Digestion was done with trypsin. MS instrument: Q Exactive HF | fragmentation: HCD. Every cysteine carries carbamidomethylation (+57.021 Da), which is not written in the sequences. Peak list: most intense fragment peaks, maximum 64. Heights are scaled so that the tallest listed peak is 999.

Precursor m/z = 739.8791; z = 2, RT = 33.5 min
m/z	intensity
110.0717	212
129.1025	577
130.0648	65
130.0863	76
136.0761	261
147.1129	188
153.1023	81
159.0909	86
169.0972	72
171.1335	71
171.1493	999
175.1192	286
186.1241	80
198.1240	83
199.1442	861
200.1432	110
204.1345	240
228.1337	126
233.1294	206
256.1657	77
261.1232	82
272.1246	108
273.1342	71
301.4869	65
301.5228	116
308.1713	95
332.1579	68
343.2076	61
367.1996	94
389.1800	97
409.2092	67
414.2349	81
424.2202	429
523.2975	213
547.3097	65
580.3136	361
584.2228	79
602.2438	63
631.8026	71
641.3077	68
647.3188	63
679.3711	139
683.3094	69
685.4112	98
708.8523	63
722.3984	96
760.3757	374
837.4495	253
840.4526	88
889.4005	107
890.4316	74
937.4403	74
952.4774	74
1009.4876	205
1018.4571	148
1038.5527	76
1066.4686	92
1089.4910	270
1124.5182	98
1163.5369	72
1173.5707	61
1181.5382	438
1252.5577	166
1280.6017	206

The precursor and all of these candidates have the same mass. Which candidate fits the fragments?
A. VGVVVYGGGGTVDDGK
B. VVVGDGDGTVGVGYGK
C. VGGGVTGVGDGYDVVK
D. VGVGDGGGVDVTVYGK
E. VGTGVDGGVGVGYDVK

Option B. Matched fragment ions of the b and y series: 4 for A, 14 for B, 1 for C, 4 for D and 2 for E.

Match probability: 99%
Matched peaks:
- 147.1129: y1
- 204.1345: y2
- 367.1996: y3
- 424.2202: y4
- 523.2975: y5
- 580.3136: y6
- 679.3711: y7
- 837.4495: y9
- 952.4774: y10
- 1009.4876: y11
- 1124.5182: y12
- 1181.5382: y13
- 1280.6017: y14
- 199.1442: b2
- 129.1025: y1-H2O
- 130.0863: y1-NH3
- 186.1241: y2-H2O
- 1163.5369: y13-H2O
- 631.8026: y14-H2O++
- 171.1493: a2
- 256.1657: int(VVG)
- 272.1246: int(VGD)
- 136.0761: Y immonium